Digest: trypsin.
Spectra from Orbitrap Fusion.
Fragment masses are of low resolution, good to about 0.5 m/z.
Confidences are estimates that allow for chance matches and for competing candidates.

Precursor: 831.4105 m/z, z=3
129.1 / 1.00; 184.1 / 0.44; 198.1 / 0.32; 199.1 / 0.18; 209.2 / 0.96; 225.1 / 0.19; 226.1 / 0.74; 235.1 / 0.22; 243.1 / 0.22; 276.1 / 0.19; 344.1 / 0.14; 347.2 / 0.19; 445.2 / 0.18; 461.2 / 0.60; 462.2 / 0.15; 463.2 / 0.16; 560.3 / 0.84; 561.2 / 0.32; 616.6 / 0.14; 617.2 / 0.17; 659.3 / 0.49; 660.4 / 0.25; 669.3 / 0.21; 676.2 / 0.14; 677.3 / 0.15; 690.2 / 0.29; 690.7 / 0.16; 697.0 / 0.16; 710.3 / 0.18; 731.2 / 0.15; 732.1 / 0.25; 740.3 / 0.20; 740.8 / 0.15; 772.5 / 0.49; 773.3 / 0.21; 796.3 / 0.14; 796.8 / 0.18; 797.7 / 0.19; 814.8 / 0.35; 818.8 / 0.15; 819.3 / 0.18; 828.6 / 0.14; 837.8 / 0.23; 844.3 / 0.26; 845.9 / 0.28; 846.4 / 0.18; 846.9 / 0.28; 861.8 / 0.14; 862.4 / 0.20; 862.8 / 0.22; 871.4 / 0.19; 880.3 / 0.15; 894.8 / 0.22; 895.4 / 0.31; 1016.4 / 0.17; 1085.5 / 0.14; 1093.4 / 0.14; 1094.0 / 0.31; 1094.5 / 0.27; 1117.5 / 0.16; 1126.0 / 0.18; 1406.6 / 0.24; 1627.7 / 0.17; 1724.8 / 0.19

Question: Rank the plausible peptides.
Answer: NKPTYTPHM[+15.9949]DTGDFVIVVNAEK (confidence 99%)

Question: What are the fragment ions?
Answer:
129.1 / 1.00 [y_1-H2O]; 184.1 / 0.44 [none]; 198.1 / 0.32 [none]; 199.1 / 0.18 [none]; 209.2 / 0.96 [none]; 225.1 / 0.19 [b_2-H2O]; 226.1 / 0.74 [b_2-NH3]; 235.1 / 0.22 [none]; 243.1 / 0.22 [b_2]; 276.1 / 0.19 [y_2]; 344.1 / 0.14 [none]; 347.2 / 0.19 [y_3]; 445.2 / 0.18 [none]; 461.2 / 0.60 [y_4]; 462.2 / 0.15 [y_4+i]; 463.2 / 0.16 [none]; 560.3 / 0.84 [y_5]; 561.2 / 0.32 [y_5+i]; 616.6 / 0.14 [none]; 617.2 / 0.17 [none]; 659.3 / 0.49 [y_6]; 660.4 / 0.25 [y_6+i]; 669.3 / 0.21 [none]; 676.2 / 0.14 [none]; 677.3 / 0.15 [none]; 690.2 / 0.29 [none]; 690.7 / 0.16 [none]; 697.0 / 0.16 [none]; 710.3 / 0.18 [none]; 731.2 / 0.15 [none]; 732.1 / 0.25 [none]; 740.3 / 0.20 [none]; 740.8 / 0.15 [none]; 772.5 / 0.49 [y_7]; 773.3 / 0.21 [y_7+i]; 796.3 / 0.14 [none]; 796.8 / 0.18 [none]; 797.7 / 0.19 [none]; 814.8 / 0.35 [none]; 818.8 / 0.15 [none]; 819.3 / 0.18 [none]; 828.6 / 0.14 [none]; 837.8 / 0.23 [none]; 844.3 / 0.26 [none]; 845.9 / 0.28 [y_15(2+)]; 846.4 / 0.18 [none]; 846.9 / 0.28 [none]; 861.8 / 0.14 [none]; 862.4 / 0.20 [none]; 862.8 / 0.22 [none]; 871.4 / 0.19 [y_8]; 880.3 / 0.15 [none]; 894.8 / 0.22 [y_16(2+)]; 895.4 / 0.31 [none]; 1016.4 / 0.17 [b_18(2+)]; 1085.5 / 0.14 [none]; 1093.4 / 0.14 [none]; 1094.0 / 0.31 [none]; 1094.5 / 0.27 [none]; 1117.5 / 0.16 [none]; 1126.0 / 0.18 [y_20(2+)]; 1406.6 / 0.24 [y_13]; 1627.7 / 0.17 [none]; 1724.8 / 0.19 [none]

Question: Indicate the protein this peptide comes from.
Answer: Large ribosomal subunit protein uL13 (rplM, Q110D4), residues 41 to 62.

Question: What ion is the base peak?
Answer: The ion observed at m/z 129.1 is y_1-H2O. It represents the last residue (K), charge 1+ after loss of water.